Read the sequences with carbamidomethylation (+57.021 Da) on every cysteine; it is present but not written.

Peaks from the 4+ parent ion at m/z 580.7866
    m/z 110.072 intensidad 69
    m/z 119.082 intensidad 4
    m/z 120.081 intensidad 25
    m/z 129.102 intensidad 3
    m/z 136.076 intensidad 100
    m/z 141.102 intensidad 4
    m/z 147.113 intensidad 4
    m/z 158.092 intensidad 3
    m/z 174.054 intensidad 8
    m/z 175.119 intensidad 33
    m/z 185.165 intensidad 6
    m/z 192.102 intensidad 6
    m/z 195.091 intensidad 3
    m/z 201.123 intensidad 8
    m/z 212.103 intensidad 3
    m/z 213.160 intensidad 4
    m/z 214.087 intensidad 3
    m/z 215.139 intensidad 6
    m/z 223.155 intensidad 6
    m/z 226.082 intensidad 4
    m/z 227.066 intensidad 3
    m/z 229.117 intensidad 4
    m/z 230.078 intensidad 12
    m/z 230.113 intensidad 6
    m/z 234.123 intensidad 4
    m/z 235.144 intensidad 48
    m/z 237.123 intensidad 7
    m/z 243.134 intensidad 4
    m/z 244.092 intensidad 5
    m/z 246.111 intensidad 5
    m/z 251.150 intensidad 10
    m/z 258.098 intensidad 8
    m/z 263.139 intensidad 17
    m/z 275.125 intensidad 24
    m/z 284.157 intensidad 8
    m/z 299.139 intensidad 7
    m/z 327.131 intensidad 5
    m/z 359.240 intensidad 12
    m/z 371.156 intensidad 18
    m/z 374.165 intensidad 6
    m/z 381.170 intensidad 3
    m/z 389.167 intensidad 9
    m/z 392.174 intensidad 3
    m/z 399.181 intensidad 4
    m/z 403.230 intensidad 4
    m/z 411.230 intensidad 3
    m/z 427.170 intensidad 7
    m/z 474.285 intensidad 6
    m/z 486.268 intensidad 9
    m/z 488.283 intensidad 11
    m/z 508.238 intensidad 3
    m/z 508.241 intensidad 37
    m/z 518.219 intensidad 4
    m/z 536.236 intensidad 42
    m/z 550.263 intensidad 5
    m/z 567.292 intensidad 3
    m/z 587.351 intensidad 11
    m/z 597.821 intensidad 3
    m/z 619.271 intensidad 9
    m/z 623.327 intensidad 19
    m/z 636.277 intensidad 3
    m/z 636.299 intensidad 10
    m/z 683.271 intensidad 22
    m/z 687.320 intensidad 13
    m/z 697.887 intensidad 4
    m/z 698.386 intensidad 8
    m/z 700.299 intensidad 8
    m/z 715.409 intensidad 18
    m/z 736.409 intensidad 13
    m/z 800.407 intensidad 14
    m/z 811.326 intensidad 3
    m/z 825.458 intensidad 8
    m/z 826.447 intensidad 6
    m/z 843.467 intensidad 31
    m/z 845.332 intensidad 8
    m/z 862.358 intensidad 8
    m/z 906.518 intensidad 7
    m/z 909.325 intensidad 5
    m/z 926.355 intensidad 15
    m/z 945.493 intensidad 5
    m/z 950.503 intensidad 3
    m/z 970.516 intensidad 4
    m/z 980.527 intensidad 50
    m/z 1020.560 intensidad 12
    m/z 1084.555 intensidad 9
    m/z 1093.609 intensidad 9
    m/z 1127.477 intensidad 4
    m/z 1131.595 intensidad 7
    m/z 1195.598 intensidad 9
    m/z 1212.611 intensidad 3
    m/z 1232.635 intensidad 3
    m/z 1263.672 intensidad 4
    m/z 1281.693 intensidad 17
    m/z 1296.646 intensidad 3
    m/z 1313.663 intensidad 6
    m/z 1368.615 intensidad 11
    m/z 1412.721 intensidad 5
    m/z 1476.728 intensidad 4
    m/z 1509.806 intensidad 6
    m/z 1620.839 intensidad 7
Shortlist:
#1 HHNFM(+15.99)QDLSTLHQQVEAIR, probability 0.99
Elemental formula: C99H154N32O31S; Calculated mass: 2319.1178 Da; Error: -0.2 ppm; Intensity explained: 52%; Cleavages seen: 15 of 18; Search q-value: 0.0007; Neutral mass: 2319.117 Da; Order not shown by the fragments: S9-T10, A17-I18
Peak labels: 110.072 imm H, 120.081 imm F, 158.092 y1-NH3, 175.119 y1, 201.123 int(LS), 215.139 int(TL), 223.155 int(LH-CO), 229.117 int(DL), 244.092 int(QD), 251.150 int(LH), 275.125 b2, 359.240 y3, 371.156 b3-H2O, 389.167 b3, 488.283 y4, 508.241 a4, 536.236 b4, 587.351 y5, 619.271 b5-CH4SO, 683.271 b5, 697.887 y12^2+, 698.386 y6-NH3, 715.409 y6, 811.326 b6, 825.458 y7-H2O, 826.447 y7-NH3, 843.467 y7, 862.358 b7-CH4SO, 909.325 b7-NH3, 926.355 b7, 980.527 y8, 1093.609 y9, 1263.672 y11-H2O, 1281.693 y11, 1509.806 y13, 1620.839 y14-NH3

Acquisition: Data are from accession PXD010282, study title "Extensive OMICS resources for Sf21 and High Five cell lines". Species listed for the study: Spodoptera frugiperda and Trichoplusia ni. Experimental condition: strain: Sf21; material: cells; extract: tryptic peptides, high pH reversed-phase prefractionated; method: MaxQuant Andromeda peak list, HCD FTMS. Enzymatic digestion was performed using trypsin. Multiply charged fragments may be listed at their singly charged m/z, since the data were charge-deconvoluted.